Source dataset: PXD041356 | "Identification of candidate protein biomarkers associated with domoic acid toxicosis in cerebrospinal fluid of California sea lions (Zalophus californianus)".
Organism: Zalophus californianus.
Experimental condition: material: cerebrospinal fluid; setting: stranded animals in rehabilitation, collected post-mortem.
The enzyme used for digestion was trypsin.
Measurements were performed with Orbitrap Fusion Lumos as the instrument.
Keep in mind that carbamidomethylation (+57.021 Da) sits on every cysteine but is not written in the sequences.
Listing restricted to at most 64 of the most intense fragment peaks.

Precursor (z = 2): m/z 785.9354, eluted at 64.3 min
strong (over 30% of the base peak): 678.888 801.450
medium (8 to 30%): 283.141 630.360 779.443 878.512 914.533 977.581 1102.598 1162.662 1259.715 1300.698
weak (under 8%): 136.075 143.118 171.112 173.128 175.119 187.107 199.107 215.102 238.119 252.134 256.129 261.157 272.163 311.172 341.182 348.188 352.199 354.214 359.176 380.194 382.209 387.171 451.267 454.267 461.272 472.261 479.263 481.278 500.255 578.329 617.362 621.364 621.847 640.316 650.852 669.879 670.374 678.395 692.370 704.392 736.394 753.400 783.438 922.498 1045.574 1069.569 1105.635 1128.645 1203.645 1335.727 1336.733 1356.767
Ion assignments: 175.119 -> y1 | 187.107 -> a2 | 215.102 -> b2 | 252.134 -> internal PPG | 283.141 -> internal PGQ | 380.194 -> internal PPGQ | 382.209 -> internal PGQV | 479.263 -> internal PPGQV | 481.278 -> internal PGQVV | 578.329 -> internal PPGQVV | 621.847 -> y12-17(2+) | 630.360 -> y12(2+) | 669.879 -> y13-18(2+) | 670.374 -> y13-17(2+) | 678.395 -> y6 | 678.888 -> y13(2+) | 779.443 -> y7 | 878.512 -> y8 | 977.581 -> y9 | 1105.635 -> y10 | 1162.662 -> y11 | 1259.715 -> y12 | 1356.767 -> y13
Candidate: DVPPGQVVTGSVFLR
Confidence in the match: 0.99
Other possibilities: n/a
Modifications: none
Chemical formula: C71H115N19O21
Precursor mass error: +3.0 ppm
Intensity explained: 58%
Backbone bonds with an ion: 9 of 14
Neutral mass: 1569.856 Da
Likely interfering peptide: GLTPTGMLPSGVLSGGK, 2+, precursor 786.43. Ions: 171.112 -> b2 | 261.157 -> y3 | 272.163 -> b3 | 348.188 -> y4 | 461.272 -> y5 | 617.362 -> y7 | 704.392 -> y8 | 801.450 -> y9 | 914.533 -> y10 | 1045.574 -> y11 | 1102.598 -> y12 | 1203.645 -> y13 | 1300.698 -> y14